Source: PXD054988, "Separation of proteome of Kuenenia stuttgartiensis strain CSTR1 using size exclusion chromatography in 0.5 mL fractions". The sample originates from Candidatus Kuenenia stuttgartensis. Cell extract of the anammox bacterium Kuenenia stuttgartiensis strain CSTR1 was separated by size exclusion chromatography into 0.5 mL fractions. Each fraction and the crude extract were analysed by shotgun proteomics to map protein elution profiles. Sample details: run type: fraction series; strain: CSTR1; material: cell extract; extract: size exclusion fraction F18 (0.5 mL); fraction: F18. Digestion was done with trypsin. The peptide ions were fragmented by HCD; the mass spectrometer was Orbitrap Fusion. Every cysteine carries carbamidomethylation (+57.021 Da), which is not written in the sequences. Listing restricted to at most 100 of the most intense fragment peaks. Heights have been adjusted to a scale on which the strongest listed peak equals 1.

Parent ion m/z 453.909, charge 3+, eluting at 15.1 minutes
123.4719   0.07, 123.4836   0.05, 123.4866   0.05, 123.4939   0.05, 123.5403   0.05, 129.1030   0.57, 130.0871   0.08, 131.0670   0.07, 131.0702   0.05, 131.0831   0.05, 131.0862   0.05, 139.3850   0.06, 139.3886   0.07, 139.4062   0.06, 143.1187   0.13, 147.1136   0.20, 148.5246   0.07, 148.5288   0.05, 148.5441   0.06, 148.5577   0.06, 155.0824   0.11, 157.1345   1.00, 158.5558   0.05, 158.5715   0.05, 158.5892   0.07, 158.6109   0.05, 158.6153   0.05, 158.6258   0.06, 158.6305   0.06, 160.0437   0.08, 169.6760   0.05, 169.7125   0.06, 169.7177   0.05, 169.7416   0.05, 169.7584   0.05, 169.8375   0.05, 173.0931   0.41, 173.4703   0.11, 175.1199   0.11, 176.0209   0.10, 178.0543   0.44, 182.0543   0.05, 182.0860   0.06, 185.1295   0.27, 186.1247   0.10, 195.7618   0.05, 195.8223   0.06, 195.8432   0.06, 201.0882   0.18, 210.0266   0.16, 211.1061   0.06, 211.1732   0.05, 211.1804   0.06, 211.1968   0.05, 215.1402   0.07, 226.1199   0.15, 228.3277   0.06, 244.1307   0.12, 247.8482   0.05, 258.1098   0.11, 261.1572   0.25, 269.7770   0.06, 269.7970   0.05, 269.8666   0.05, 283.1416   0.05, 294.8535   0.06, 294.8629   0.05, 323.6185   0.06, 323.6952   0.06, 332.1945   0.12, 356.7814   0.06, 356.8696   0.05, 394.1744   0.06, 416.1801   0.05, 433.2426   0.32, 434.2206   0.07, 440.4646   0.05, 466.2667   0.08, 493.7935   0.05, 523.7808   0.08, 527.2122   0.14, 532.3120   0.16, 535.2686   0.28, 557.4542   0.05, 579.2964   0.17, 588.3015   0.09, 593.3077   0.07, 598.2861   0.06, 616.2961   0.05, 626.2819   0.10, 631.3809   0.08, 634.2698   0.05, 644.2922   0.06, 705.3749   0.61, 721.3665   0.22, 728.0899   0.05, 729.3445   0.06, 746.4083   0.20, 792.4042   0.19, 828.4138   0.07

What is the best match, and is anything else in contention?
#1 ALEN[Deamidated]GKDVVTANK - very high

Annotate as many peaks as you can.
129.1030: y1-H2O | 130.0871: y1-NH3 | 131.0831: y2 2+ | 147.1136: y1 | 157.1345: a2 | 185.1295: b2 | 244.1307: y2-NH3 | 261.1572: y2 | 332.1945: y3 | 416.1801: internal N[Deamidated]GKD | 433.2426: y4 | 466.2667: y9 2+ | 523.7808: y10 2+ | 532.3120: y5 | 579.2964: y11-H2O 2+ | 588.3015: y11 2+ | 631.3809: y6 | 729.3445: b7 | 746.4083: y7 | 828.4138: b8

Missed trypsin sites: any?
1, after K6.

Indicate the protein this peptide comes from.
Homoserine dehydrogenase (hom, Q1Q4Z4, Kuenenia stuttgartiensis), residues 94 to 106.